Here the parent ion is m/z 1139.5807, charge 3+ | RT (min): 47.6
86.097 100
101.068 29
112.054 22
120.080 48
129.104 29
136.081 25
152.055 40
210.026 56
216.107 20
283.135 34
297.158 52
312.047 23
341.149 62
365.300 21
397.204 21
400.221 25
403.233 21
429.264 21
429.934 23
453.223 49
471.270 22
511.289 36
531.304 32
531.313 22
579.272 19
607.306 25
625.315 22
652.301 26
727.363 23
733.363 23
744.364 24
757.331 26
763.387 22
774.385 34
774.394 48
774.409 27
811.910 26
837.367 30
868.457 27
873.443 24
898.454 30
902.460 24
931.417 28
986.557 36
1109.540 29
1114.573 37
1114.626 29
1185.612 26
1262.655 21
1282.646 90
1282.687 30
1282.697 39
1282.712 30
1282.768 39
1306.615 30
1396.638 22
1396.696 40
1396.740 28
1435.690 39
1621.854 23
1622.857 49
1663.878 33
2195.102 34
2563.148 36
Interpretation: SGIAAAEYSVKNDFVELPENPAQLVQDQVER - 90%
Modified residues: none | Molecular formula: C149H234N40O52 | Explained intensity: 32% | Backbone bonds with an ion: 13 of 30 | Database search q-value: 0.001 | Measured neutral mass: 3415.720 Da
Labelled peaks:
ion	m/z
L/I immonium	86.097
internal PEN	341.149
internal PAQ	297.158
F immonium	120.080
y12+	1396.696
b14-H2O+	1435.690
y9+	1114.573
y6+	774.385
b13+	1306.615
y11+	1282.687
y15++	868.457
y14++	811.910
y10+	1185.612
b5+	400.221
y7+	873.443
b14++	727.363
y13++	763.387
y3+	403.233

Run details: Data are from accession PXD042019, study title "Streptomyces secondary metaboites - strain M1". Sampled organism(s): Streptomyces globisporus. Recorded for this sample: strain: M1 (rhizosphere isolate); material: mycelium (intracellular proteins); time: 3 days; extract: tryptic/Lys-C peptides of TCA-precipitated protein. Peptides were produced with trypsin as the protease. Measured on TripleTOF 5600.